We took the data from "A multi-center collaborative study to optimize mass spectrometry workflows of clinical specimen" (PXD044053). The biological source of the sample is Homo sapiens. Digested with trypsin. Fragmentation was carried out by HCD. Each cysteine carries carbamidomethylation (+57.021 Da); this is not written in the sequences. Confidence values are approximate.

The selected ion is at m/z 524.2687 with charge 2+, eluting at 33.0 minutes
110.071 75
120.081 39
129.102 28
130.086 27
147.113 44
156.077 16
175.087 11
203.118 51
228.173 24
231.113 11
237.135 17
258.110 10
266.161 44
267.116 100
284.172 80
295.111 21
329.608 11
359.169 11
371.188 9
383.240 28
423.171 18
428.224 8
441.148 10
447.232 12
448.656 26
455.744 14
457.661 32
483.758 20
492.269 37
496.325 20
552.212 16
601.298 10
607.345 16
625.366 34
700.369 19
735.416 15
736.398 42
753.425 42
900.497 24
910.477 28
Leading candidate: M[Oxidation]FQEIVHK (prob. 99%)
Molecular formula: C47H74N12O13S; Monoisotopic mass: 1046.5219 Da; Precursor mass error: +0.9 ppm; Measured neutral mass: 1046.523 Da; Order not shown by the fragments: none
Marked peaks: 147.113 y1, 284.172 y2, 383.240 y3, 496.325 y4, 625.366 y5, 753.425 y6, 900.497 y7, 295.111 b2, 423.171 b3, 552.212 b4, 129.102 y1-H2O, 130.086 y1-NH3, 266.161 y2-H2O, 735.416 y6-H2O, 736.398 y6-NH3, 231.113 b2-CH4SO, 359.169 b3-CH4SO, 601.298 b5-CH4SO, 700.369 b6-CH4SO, 267.116 a2, 492.269 parent-CH4SO(2+), 237.135 internal VH, 258.110 internal QE, 110.071 immonium H, 120.081 immonium F